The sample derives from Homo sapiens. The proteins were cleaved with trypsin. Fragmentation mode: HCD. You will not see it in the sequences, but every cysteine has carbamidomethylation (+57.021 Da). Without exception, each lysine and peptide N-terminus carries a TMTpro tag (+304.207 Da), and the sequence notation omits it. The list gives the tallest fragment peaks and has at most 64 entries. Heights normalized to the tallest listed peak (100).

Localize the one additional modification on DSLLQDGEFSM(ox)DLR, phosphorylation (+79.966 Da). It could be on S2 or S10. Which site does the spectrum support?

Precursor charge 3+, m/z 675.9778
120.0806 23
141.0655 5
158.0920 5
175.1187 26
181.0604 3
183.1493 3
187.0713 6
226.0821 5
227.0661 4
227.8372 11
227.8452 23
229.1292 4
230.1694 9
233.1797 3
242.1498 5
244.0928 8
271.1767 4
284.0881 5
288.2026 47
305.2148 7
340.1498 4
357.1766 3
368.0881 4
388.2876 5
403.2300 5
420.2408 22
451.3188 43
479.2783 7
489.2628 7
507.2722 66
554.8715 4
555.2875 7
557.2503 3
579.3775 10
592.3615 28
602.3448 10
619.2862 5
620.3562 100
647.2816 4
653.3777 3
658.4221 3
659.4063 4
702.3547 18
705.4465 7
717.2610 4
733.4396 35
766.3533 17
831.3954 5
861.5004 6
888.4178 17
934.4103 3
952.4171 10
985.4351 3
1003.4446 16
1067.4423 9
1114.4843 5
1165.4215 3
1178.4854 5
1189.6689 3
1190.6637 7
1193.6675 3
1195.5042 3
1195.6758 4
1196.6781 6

b2 at 507.2722, b3 at 620.3562 and b4 at 733.4396: consistent with S10, not with S2. The site is S10, that is, DSLLQDGEFS(ph)M(ox)DLR.

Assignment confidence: 0.99
Assigned peaks: 175.1187 y1 | 288.2026 y2 | 403.2300 y3 | 717.2610 y5 | 1165.4215 y9 | 420.2408 b1 | 507.2722 b2 | 620.3562 b3 | 733.4396 b4 | 861.5004 b5 | 158.0920 y1-NH3 | 271.1767 y2-NH3 | 619.2862 y5-H3PO4 | 766.3533 y6-H3PO4 | 952.4171 y8-H3PO4 | 1067.4423 y9-H3PO4 | 1195.5042 y10-H3PO4 | 489.2628 b2-H2O | 602.3448 b3-H2O | 479.2783 a2 | 592.3615 a3 | 705.4465 a4 | 187.0713 internal GE | 242.1498 internal LQ | 244.0928 internal QD | 357.1766 internal LQD | 120.0806 F immonium | 305.2148 whole tag